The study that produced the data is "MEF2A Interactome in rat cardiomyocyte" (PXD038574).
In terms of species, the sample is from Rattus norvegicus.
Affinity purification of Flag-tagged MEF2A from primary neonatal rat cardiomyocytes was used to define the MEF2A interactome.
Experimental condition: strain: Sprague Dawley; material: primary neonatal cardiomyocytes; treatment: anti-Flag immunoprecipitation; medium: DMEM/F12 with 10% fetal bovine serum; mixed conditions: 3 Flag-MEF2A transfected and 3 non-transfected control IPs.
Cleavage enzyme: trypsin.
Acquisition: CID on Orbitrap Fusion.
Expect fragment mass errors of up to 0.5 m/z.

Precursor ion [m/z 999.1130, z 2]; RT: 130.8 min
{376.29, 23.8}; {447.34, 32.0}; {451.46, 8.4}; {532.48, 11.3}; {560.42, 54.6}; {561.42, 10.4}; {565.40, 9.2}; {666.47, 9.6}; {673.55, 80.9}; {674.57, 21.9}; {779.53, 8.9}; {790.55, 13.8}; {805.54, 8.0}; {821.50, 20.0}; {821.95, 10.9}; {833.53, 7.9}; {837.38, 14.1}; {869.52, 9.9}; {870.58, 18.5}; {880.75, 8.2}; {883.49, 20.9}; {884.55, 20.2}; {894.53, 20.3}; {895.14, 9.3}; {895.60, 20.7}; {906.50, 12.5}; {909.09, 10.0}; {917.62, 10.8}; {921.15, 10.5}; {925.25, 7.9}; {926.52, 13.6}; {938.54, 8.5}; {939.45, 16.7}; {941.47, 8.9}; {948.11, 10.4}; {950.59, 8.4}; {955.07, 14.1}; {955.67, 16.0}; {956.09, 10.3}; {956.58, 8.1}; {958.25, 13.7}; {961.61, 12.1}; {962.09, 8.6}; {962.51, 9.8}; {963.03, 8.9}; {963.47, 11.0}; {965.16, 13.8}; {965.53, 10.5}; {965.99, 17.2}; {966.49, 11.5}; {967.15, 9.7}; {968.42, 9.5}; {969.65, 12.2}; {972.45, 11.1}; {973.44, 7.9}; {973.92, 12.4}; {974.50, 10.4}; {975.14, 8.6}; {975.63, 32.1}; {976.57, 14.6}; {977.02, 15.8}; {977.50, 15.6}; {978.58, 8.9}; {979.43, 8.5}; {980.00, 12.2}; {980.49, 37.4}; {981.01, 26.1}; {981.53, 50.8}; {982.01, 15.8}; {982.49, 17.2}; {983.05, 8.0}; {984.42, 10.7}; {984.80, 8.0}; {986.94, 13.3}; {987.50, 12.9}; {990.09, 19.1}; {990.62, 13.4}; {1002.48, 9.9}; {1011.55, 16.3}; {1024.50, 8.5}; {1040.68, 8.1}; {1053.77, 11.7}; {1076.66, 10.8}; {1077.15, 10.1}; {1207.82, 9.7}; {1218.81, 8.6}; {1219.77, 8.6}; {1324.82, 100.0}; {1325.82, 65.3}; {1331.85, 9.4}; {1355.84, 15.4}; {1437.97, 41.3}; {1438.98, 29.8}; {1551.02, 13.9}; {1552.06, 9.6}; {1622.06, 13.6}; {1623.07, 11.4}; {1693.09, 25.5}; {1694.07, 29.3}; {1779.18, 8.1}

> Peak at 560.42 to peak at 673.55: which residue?
The gap amounts to 113.13; the matching residue is leucine or isoleucine (L/I) at residue mass 113.08.

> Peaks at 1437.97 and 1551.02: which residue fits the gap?
That is a gap of 113.05, so it matches leucine or isoleucine (L/I) (residue mass 113.08).

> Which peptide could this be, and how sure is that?
[iTRAQ8plex]-AAILPTSIFLTNK[iTRAQ8plex] - very high, 99%

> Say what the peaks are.
b1: 376.29
b2: 447.34
y1: 451.46
a3: 532.48
b3: 560.42
b3 iso1: 561.42
y2: 565.40
y3: 666.47
b4: 673.55
b4 iso1: 674.57
y4: 779.53
y5: 926.52
precursor-H2O++: 990.09
b8-H2O: 1053.77
b9: 1218.81
y9: 1324.82
y9 iso1: 1325.82
b10: 1331.85
y10: 1437.97
y10 iso1: 1438.98
y11: 1551.02
y11 iso1: 1552.06
y12: 1622.06
y12 iso1: 1623.07

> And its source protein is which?
Protein arginine N-methyltransferase 5 (Prmt5, A6KGU5), residues 228 to 240; number of other genes with the same peptide: 1.

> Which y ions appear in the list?
y1, y2, y3, y4, y5, y9, y10, y11 and y12.

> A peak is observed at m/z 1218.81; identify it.
m/z 1218.81 corresponds to b9, i.e. the first 9 residues (AAILPTSIF), charge 1+.

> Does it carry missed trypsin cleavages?
It has none.